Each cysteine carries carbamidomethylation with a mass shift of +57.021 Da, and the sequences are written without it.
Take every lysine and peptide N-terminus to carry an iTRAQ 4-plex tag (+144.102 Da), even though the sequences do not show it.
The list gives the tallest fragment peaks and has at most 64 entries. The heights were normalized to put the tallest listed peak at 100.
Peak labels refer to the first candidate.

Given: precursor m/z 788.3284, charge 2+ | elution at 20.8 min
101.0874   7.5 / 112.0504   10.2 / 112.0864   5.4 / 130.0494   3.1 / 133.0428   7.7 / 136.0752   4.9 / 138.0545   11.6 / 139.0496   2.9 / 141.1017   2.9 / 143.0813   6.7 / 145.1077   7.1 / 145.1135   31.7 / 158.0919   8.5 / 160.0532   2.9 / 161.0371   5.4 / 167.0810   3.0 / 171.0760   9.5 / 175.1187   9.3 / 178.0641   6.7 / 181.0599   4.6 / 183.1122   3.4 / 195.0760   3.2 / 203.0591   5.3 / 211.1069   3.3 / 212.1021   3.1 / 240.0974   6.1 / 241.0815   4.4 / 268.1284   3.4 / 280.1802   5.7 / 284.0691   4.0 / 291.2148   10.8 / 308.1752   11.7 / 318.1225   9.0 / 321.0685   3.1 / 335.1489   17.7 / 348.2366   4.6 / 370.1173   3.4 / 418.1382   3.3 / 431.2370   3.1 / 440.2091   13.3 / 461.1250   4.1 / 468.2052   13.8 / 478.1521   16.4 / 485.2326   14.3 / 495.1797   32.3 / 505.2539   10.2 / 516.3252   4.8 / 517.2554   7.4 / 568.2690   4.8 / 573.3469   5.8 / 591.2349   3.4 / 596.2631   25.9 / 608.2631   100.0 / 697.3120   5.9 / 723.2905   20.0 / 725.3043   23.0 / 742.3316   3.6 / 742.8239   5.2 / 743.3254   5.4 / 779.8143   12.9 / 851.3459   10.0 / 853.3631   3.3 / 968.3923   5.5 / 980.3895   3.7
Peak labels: y1 175.1187 | y2 335.1489 | y3 495.1797 | y4 608.2631 | y5 723.2905 | y6 851.3459 | y7 980.3895 | b1 308.1752 | b2 468.2052 | b3 596.2631 | b4 725.3043 | b5 853.3631 | b6 968.3923 | y1-NH3 158.0919 | y2-NH3 318.1225 | y3-NH3 478.1521 | y4-NH3 591.2349 | a1 280.1802 | a2 440.2091 | a3 568.2690 | a4 697.3120 | precursor-NH3++ 779.8143 | int(CC) 321.0685 | int(CQE) 418.1382 | R-NH3 immonium 112.0864 | C(cam) immonium 133.0428 | Y immonium 136.0752 | cleaved tag 145.1077
Matches:
1. YCQEQDLCCR 99%
Modifications: only the fixed ones; Precursor error: +1.6 ppm; Protein match: Tubulointerstitial nephritis antigen-like (TINAGL1, Q9GZM7); Protein's organism: Homo sapiens; Neutral mass: 1574.642 Da; Residues whose order the peaks leave open: none

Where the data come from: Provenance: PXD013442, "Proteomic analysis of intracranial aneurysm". The sample was obtained from Homo sapiens. Pooled tissue disrupted in liquid nitrogen, lysed in 0.5% SDS/100 mM TEAB, BCA assay; serum pooled and depleted with MARS-14 column; iTRAQ labelling; LC-MS/MS on LTQ Orbitrap. Conditions of this sample: material: brain vessel tissue; groups in itraq mix: control and three intracranial aneurysm subgroups (pooled). Digest: trypsin. For these measurements the instrument was LTQ Orbitrap and fragmentation was done by HCD.